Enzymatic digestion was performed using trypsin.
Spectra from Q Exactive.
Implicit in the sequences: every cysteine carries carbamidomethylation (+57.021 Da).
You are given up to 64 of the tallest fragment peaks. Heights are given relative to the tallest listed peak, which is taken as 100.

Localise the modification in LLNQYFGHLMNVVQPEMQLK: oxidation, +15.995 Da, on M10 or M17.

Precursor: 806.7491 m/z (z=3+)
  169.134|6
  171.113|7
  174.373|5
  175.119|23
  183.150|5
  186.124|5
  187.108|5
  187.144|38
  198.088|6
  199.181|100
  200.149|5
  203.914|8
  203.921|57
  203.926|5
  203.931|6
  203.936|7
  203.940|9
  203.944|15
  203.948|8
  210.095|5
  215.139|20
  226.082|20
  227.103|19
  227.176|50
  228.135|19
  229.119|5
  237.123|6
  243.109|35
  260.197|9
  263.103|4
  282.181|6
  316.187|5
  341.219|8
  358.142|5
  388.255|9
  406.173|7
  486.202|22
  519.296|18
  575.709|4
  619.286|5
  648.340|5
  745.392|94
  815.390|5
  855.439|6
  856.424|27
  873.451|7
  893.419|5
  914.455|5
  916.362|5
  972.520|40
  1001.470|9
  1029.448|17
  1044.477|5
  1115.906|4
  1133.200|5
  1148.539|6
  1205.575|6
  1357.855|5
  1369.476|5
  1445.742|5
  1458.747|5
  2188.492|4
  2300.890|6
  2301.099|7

M10 fits y4 at 519.296, y6 at 745.392 and y8 at 972.520; the alternative, M17, fails to. Site = M10; peptide = LLNQYFGHLM(+15.99)NVVQPEMQLK.

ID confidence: confident
Fragment annotation:
mz,ion
199.181,a2
227.103,internal PE
227.176,b2
228.135,internal LN
243.109,internal NQ
260.197,y2
341.219,b3
358.142,internal PEM
388.255,y3
406.173,internal NQY
486.202,internal QPEM
519.296,y4
648.340,y5
745.392,y6
855.439,y7-H2O
856.424,y7-NH3
873.451,y7
972.520,y8
1445.742,y12
Probably co-isolated: QMHGDSPYLIMFGPDICGPGTK [z=3] - y6 619.286, b8 916.362, y10 1001.470, b9 1029.448, y11 1148.539